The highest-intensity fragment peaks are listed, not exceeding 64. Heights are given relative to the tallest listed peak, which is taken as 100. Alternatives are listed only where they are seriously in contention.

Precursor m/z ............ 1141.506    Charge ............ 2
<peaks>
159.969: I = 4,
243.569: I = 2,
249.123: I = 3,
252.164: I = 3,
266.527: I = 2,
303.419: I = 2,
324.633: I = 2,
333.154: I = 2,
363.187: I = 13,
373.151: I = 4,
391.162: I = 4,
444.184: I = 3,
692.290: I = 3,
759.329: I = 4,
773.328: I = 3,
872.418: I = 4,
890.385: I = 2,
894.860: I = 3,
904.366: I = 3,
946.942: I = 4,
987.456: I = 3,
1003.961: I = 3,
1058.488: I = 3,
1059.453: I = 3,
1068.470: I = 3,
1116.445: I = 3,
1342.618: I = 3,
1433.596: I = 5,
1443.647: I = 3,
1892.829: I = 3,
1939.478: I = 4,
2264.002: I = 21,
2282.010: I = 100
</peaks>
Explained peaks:
y6: 759.33
y7 +I: 872.42
y8 +D: 987.46
y9 +A: 1058.49
y11 +FH: 1342.62
y12 +T: 1443.65
b3 +EFN: 391.16
b6 +AET: 692.29
b18^2: 1068.47
b3-18: 373.15
b4-18: 444.18
b18-18^2: 1059.45
a2: 249.12
prec: 2282.01
Peptide call: EFNAETFTFHADIC(cam)TLSEK with a sodium ion in place of a proton (+21.982 Da) (unlocalised) (confidence 90%)
Protein match: Albumin (ALB, P02768)
Protein's organism: Homo sapiens

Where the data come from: This one is from Homo sapiens. Recorded for this sample: material: cerebrospinal fluid. The peptides come from proteins digested with trypsin. The instrument was Q Exactive. Where isotope peaks gave a fragment's charge, it was converted to its singly charged m/z.